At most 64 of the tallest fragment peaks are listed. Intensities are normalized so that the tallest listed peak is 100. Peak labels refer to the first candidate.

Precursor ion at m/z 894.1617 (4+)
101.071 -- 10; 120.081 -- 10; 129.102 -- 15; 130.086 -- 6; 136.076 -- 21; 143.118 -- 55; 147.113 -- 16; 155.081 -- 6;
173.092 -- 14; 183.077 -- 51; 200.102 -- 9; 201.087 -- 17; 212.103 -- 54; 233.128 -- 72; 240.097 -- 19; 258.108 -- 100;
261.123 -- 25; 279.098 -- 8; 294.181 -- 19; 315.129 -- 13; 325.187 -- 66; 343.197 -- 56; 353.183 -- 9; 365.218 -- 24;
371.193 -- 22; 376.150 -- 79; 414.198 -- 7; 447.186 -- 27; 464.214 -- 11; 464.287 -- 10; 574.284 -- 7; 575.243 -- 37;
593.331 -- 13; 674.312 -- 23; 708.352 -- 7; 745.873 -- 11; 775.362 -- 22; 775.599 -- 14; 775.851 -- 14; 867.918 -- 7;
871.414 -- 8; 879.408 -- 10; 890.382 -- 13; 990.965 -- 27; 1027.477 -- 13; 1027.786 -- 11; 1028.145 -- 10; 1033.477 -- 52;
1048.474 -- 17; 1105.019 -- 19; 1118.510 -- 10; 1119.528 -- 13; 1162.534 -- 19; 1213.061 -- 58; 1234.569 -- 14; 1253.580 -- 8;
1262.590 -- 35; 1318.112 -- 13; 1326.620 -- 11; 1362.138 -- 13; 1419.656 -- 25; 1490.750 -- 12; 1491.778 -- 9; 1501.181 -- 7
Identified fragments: y1 147.113, y2 294.181, y3 365.218, y4 464.287, y5 593.331, y6 708.352, y7 871.414, y9 1119.528, y10 1234.569, y11 1419.656, b2 201.087, b3 258.108, b4 371.193, y1-H2O 129.102, y1-NH3 130.086, b2-H2O 183.077, b3-H2O 240.097, b4-H2O 353.183, b10-NH3 1027.477, a2 173.092, a4 343.197, internal-DAQ 315.129, internal-PYD 376.150, internal-DAQV 414.198, internal-PYDA 447.186, internal-PYDAQ 575.243, internal-PYDAQV 674.312, imm(Q) 101.071, imm(F) 120.081, imm(Y) 136.076
Sequences that fit:
#1 EAGIPYDAQVTDIDYMEDKK(cam)DFTYDEVAFK (prob. 5%)
#2 EAGIPYDAQVTDID(cam)YMEDKKDFTYDEVAFK (prob. 5%)
#3 EAGIPYDAQVTD(cam)IDYMEDKKDFTYDEVAFK (prob. 5%)
#4 EAGIPYDAQVTDIDYM(cam)EDKKDFTYDEVAFK (prob. 5%)
#5 anything else (prob. 80%)
The peaks do not settle the modification site.
Precursor neutral mass: 3572.618 Da

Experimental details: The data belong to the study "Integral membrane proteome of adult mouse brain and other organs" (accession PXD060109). Sample species: Mus musculus. Sample details: genotype: wild type; material: intestine; extract: integral membrane fraction (carbonate-extracted); time: adult. The protein sample was treated with trypsin for digestion.